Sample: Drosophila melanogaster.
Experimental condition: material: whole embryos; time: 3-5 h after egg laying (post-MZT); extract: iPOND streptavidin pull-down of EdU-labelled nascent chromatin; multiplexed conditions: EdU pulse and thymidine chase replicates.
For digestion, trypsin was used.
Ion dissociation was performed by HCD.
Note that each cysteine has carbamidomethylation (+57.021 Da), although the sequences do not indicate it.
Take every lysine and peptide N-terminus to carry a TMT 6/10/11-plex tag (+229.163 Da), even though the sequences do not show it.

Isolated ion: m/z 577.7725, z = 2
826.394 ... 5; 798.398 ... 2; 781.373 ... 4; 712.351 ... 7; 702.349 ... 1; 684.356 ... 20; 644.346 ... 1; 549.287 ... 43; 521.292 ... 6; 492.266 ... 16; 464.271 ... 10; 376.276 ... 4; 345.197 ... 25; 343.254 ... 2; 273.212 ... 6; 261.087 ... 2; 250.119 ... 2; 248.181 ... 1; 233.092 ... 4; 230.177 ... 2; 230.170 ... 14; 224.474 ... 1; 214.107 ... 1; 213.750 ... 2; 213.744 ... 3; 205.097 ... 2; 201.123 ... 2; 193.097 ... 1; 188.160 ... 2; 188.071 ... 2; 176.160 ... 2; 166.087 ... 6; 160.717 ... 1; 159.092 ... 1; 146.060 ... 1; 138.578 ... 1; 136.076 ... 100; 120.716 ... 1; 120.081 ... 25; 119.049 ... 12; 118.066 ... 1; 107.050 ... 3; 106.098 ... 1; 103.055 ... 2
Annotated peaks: Imm-F = 120.081 | Imm-Y = 136.076 | y1 = 166.087 | internal FG = 205.097 | intact tag = 230.170 | b1 = 345.197 | a2 = 464.271 | b2 = 492.266 | a3 = 521.292 | b3 = 549.287 | a4 = 684.356 | b4 = 712.351 | a5 = 798.398 | b5 = 826.394
Candidate peptides:
1. DFGYNYF, firm
Modifications: only the fixed ones
Calculated mass: 1153.5283 Da
Mass error: +1.8 ppm
Explained intensity: 80%
Backbone bonds with an ion: 6 of 6
Taxon: Drosophila melanogaster
Specificity: one end was not made by the enzyme